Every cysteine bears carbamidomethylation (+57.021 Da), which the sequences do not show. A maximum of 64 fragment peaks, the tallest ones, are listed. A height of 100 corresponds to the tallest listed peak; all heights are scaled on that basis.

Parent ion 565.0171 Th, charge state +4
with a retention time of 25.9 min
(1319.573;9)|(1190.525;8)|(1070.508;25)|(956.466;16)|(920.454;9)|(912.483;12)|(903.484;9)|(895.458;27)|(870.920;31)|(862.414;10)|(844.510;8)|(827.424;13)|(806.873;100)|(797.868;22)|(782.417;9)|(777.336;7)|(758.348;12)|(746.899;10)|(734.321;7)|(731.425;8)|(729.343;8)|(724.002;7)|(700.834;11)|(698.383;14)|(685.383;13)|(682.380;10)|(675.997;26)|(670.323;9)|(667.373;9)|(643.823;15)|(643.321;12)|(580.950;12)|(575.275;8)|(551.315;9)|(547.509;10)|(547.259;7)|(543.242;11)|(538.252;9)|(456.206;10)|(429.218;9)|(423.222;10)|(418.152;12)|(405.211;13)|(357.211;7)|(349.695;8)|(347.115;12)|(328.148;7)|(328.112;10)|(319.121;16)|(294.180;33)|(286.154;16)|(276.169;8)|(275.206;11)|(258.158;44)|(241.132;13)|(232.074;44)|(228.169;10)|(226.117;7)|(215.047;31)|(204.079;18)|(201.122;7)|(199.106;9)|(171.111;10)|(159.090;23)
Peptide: ACWVKPDDSKNEEFKEFK (confident, 99%)
Elemental formula: C101H149N25O32S; Precursor error: -5.7 ppm; Share of listed intensity explained: 71%; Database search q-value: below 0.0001; Protein's organism: Flavobacterium johnsoniae; Measured neutral mass: 2256.039 Da; Order not shown by the fragments: S9-K10, F17-K18
Annotation:
(1319.573;9) n/a|(1190.525;8) n/a|(1070.508;25) y8|(956.466;16) y7|(920.454;9) y15(2+)|(912.483;12) n/a|(903.484;9) n/a|(895.458;27) n/a|(870.920;31) y14(2+)|(862.414;10) y14-NH3(2+)|(844.510;8) n/a|(827.424;13) y6|(806.873;100) y13(2+)|(797.868;22) y13-H2O(2+)|(782.417;9) n/a|(777.336;7) n/a|(758.348;12) y12(2+)|(746.899;10) n/a|(734.321;7) n/a|(731.425;8) n/a|(729.343;8) y17(3+)|(724.002;7) n/a|(700.834;11) y11(2+)|(698.383;14) y5|(685.383;13) n/a|(682.380;10) n/a|(675.997;26) y16(3+)|(670.323;9) n/a|(667.373;9) n/a|(643.823;15) y10(2+) iso1|(643.321;12) y10(2+)|(580.950;12) y14(3+)|(575.275;8) n/a|(551.315;9) y4|(547.509;10) y17(4+) iso1|(547.259;7) y17(4+)|(543.242;11) PDDSK internal|(538.252;9) y13(3+)|(456.206;10) KPDD internal|(429.218;9) y10(3+)|(423.222;10) y3|(418.152;12) b3|(405.211;13) y3-H2O|(357.211;7) n/a|(349.695;8) y5(2+)|(347.115;12) CW internal|(328.148;7) n/a|(328.112;10) PDD internal|(319.121;16) CW-CO internal|(294.180;33) y2|(286.154;16) WV internal|(276.169;8) y2-H2O|(275.206;11) n/a|(258.158;44) WV-CO internal|(241.132;13) n/a|(232.074;44) b2|(228.169;10) VK internal|(226.117;7) n/a|(215.047;31) n/a|(204.079;18) a2|(201.122;7) n/a|(199.106;9) n/a|(171.111;10) n/a|(159.090;23) imm(W)

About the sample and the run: Sample species: Flavobacterium johnsoniae UW101. Recorded for this sample: strain: UW101; material: soluble fraction; extract: SDS-PAGE gel bands, trypsin digest. Protease: trypsin. The spectra were recorded on Orbitrap Fusion Lumos.